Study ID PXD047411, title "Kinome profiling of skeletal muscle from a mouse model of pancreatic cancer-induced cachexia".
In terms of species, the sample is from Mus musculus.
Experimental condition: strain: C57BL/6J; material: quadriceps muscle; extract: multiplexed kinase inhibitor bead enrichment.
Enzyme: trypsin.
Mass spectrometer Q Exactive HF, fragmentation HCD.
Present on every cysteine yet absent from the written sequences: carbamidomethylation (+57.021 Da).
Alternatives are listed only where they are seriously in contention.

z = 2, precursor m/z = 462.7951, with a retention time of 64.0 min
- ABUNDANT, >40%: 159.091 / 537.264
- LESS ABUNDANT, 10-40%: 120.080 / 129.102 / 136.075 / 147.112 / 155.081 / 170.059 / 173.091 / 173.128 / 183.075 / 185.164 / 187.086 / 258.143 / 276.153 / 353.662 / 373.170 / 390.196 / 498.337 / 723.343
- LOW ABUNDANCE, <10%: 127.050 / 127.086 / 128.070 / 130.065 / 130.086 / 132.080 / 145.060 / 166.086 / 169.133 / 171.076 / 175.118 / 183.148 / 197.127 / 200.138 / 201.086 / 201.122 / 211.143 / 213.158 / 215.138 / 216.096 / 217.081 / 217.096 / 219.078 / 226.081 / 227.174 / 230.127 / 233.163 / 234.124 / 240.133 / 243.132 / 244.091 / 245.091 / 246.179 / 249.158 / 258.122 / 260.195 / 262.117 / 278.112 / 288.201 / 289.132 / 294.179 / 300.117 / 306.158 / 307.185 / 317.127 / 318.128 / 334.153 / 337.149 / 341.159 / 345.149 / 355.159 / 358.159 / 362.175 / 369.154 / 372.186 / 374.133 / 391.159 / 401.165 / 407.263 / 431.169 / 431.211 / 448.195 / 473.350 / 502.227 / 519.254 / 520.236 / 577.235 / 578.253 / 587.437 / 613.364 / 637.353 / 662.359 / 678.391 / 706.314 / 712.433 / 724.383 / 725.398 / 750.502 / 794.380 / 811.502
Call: IVVDPILR
Est. probability: 85%
Alternative assignments: another sequence or form (confidence 15%)
Mods: none | Monoisotopic mass: 923.5804 Da | Mass error: -5.1 ppm | Share of listed intensity explained: 8% | Cleavages seen: 6 of 7 | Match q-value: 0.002 | Protein match: Glycogen debranching enzyme (Agl, F8VPN4) | Location: 107-114 | Peptide ends: one end was not made by the enzyme | Residues whose order the peaks leave open: P5-I6
Fragment matches: 175.118 (y1+) | 185.164 (a2+) | 213.158 (b2+) | 288.201 (y2+) | 307.185 (y5++) | 498.337 (y4+) | 613.364 (y5+) | 712.433 (y6+) | 811.502 (y7+)